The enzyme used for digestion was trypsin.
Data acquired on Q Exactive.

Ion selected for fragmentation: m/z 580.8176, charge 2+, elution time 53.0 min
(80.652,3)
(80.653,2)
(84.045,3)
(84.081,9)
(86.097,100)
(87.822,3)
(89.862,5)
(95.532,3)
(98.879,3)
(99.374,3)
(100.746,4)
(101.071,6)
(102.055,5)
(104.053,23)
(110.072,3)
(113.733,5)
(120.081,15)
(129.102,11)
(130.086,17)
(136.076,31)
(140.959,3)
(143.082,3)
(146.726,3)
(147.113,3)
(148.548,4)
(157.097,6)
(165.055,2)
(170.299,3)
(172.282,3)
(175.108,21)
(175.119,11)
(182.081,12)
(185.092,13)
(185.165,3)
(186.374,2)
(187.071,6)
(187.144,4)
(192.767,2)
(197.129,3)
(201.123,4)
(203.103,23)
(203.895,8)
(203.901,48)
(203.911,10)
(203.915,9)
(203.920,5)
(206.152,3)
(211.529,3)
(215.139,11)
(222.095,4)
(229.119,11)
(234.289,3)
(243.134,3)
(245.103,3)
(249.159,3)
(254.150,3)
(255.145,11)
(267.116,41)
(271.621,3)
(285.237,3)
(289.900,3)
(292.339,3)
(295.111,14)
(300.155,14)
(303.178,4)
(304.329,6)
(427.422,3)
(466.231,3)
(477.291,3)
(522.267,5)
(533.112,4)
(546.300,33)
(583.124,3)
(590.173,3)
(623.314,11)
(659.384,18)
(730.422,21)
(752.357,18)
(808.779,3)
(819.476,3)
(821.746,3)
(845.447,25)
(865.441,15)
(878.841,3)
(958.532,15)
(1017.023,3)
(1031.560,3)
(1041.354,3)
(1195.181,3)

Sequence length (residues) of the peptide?
11 residues long.

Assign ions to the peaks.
[(84.045, "imm. Q-NH3"), (86.097, "imm. L/I"), (101.071, "imm. Q"), (175.108, "a2"), (175.119, "y1"), (185.092, "b2-H2O"), (203.103, "b2"), (300.155, "int. LDA"), (303.178, "y2"), (546.300, "y5"), (659.384, "y6"), (730.422, "y7"), (845.447, "y8"), (958.532, "y9")]

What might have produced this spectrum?
TTLDALGSVQR
Confidence: very strong

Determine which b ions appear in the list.
b2.

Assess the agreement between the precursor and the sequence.
Calculated m/z: 580.8171; error: +0.8 ppm.

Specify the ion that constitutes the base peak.
m/z: 86.097 | Ion: imm. L/I | Description: the immonium ion of leucine or isoleucine

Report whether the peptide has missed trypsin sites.
No, none.